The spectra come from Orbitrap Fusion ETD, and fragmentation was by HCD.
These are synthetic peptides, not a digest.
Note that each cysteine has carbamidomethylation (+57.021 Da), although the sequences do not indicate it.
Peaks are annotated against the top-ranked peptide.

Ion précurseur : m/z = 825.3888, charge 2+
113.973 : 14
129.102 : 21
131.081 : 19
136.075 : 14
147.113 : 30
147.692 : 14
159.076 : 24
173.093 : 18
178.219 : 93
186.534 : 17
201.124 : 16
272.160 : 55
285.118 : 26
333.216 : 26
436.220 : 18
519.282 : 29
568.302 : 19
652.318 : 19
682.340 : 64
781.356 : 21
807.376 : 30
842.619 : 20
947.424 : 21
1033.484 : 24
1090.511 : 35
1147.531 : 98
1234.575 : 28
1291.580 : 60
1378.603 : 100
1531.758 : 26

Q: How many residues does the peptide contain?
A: It contains 17 residues.

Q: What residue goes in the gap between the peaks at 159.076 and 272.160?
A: Gap of 113.084 observed, consistent with residue mass 113.084 for leucine or isoleucine (L/I).

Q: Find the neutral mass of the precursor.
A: With 1.00728 as the proton mass, (m/z − 1.00728) × 2 = 1648.763 Da.

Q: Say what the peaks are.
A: 129.102 y1-H2O, 131.081 a2, 136.075 imm. Y, 147.113 y1, 159.076 b2, 201.124 internal-IS, 272.160 b3, 333.216 y3, 519.282 y5, 682.340 y6, 1033.484 y9, 1090.511 y10, 1147.531 y11, 1234.575 y12, 1291.580 y13, 1378.603 y14

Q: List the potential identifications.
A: SAISGSGGSTYYADSVK [secure, 99%]

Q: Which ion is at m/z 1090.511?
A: Peak m/z 1090.511 -> y10: the last 10 residues (GSTYYADSVK), charge 1+.

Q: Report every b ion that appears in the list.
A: b2 and b3.

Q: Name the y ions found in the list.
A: y1, y3, y5, y6, y9, y10, y11, y12, y13 and y14.